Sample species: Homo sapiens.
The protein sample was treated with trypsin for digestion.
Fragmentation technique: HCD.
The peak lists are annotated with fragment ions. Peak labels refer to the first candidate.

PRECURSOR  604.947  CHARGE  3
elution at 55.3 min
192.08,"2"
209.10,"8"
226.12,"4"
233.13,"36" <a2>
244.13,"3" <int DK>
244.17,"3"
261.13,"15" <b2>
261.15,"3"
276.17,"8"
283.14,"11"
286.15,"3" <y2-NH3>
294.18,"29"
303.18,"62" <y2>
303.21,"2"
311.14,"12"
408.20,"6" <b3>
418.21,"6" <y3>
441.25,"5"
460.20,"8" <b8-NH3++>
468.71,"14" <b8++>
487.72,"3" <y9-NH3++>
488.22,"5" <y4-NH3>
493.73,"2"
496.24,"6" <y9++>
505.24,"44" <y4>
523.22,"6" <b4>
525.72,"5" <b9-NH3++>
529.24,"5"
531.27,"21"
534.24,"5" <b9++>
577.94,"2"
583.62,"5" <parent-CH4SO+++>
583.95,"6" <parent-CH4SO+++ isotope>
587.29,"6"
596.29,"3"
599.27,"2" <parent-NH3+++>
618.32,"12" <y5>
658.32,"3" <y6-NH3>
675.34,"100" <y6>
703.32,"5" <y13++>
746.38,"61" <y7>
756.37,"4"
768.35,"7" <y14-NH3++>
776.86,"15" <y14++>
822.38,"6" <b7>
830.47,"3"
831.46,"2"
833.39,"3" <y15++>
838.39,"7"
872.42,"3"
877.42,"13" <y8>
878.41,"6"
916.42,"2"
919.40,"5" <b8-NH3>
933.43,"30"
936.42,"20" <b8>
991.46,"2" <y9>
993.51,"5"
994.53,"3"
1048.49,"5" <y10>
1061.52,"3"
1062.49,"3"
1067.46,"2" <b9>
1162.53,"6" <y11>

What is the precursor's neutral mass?
The value is 1811.819 Da, the product of (m/z − 1.00728) and 3.

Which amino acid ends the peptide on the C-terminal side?
Arginine [R].

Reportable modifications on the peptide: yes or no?
Yes. Modification(s): oxidation on M1.

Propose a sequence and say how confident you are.
M(ox)LFDKNGNMAGISDQR
Confidence in the match: very strong, 99%

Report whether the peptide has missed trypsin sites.
missed=1; after K5.

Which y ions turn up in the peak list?
y2, y3, y4, y5, y6, y7, y8, y9, y10, y11, y13, y14 and y15.

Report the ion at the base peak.
m/z 675.34 corresponds to y6, i.e. the last 6 residues (GISDQR), charge 1+.

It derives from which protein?
Heparin cofactor 2 (SERPIND1, P05546), residues 416 to 431.